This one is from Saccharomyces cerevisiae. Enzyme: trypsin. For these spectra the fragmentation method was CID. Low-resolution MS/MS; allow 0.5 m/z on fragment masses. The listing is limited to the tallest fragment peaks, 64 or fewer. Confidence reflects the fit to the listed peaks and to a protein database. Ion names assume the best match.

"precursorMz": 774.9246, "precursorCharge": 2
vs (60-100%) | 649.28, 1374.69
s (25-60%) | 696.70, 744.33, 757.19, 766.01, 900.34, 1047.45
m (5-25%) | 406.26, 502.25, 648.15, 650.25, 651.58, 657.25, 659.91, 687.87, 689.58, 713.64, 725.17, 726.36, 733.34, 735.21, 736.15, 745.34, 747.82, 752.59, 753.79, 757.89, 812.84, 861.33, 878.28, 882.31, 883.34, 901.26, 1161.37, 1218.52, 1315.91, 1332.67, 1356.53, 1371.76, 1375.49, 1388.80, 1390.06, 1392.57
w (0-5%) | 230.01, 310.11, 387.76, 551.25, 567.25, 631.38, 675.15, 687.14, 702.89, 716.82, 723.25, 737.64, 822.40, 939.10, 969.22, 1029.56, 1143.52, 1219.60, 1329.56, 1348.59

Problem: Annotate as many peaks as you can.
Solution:
y4: 502.25
y8: 900.34
b1: 406.26
b3: 649.28
b5: 861.33
b7: 1047.45
b9: 1218.52
b10: 1374.69
b10++: 687.87
b7-H2O: 1029.56
b10-H2O: 1356.53
precursor-H2O++: 766.01
b3 isotope: 650.25
y8 isotope: 901.26
b9 isotope: 1219.60

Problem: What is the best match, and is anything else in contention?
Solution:
1. [+304.2054]-TQDVLGENGRR: 99%

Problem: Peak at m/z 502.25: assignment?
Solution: Assignment for m/z 502.25: y4, i.e. the last 4 residues (NGRR), charge 1+.

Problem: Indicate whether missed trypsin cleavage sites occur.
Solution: After R10; 1 in total.

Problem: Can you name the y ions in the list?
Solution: y4 and y8.